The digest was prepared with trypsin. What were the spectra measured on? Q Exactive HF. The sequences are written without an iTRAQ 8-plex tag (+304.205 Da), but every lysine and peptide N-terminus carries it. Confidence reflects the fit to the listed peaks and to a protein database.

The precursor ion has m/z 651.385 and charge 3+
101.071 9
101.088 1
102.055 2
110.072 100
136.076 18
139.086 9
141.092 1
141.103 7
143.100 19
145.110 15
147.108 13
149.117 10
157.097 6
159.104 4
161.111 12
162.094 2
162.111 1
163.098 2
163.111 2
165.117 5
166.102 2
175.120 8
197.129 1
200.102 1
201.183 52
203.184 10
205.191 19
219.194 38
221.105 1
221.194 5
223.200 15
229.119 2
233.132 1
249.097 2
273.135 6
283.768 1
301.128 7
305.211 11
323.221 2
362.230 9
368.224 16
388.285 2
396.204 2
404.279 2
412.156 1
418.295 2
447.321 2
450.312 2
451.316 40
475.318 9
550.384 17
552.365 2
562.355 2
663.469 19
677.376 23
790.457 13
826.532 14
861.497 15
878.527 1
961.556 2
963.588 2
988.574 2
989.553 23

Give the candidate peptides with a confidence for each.
GISDLAQHYLVK [0.99]

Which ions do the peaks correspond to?
101.071 [imm Q]; 110.072 [imm H]; 136.076 [imm Y]; 200.102 [int. AQ]; 229.119 [int. DL]; 273.135 [int. HY-CO]; 301.128 [int. HY]; 305.211 [tag ion]; 362.230 [b1+]; 447.321 [a2+]; 451.316 [y1+]; 475.318 [b2+]; 550.384 [y2+]; 562.355 [b3+]; 663.469 [y3+]; 677.376 [b4+]; 790.457 [b5+]; 826.532 [y4+]; 861.497 [b6+]; 961.556 [a7+]; 963.588 [y5+]; 989.553 [b7+]